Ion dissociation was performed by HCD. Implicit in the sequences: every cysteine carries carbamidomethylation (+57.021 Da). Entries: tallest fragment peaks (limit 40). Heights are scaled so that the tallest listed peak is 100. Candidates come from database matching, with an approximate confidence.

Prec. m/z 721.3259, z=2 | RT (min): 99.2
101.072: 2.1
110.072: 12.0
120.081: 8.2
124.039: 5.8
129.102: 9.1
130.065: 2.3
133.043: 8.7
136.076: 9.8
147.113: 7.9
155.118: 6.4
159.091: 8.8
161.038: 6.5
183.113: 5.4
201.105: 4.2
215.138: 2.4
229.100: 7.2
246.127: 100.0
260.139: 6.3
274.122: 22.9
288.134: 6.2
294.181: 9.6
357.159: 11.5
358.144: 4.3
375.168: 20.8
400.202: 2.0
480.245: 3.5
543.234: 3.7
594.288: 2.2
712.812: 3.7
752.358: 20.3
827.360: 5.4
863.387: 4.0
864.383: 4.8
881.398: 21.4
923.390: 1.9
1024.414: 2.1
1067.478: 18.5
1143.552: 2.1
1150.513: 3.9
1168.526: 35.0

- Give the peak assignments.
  {"y1 +K": 147.113, "y2 +F": 294.181, "y4 +GE": 480.245, "y5 +N": 594.288, "y7 +GT": 752.358, "y8 +E": 881.398, "y9 +W": 1067.478, "y10 +T": 1168.526, "b2 +CI": 274.122, "b3 +T": 375.168, "y1-H2O": 129.102, "y8-H2O": 863.387, "y10-H2O": 1150.513, "b3-H2O": 357.159, "b4-H2O": 543.234, "a1": 133.043, "a2": 246.127, "prec-NH3 2+": 712.812, "internal IT": 215.138, "internal TW-CO": 260.139, "internal TW": 288.134, "imm F": 120.081, "imm W": 159.091}

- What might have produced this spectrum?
  CITWEGTNGEFK (confident, 99%)

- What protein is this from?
  Friend leukemia integration 1 transcription factor (FLI1, Q01543), residues 299 to 310 (shared; other genes: 1).

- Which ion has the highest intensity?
  The peak at m/z 246.127 is the ion a2, which here means the first 2 residues (CI), charge 1+, minus CO.

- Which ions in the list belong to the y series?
  y1, y2, y4, y5, y7, y8, y9 and y10.

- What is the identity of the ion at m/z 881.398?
  Ion: y8. m/z: 881.398. Corresponds to the last 8 residues (EGTNGEFK), charge 1+.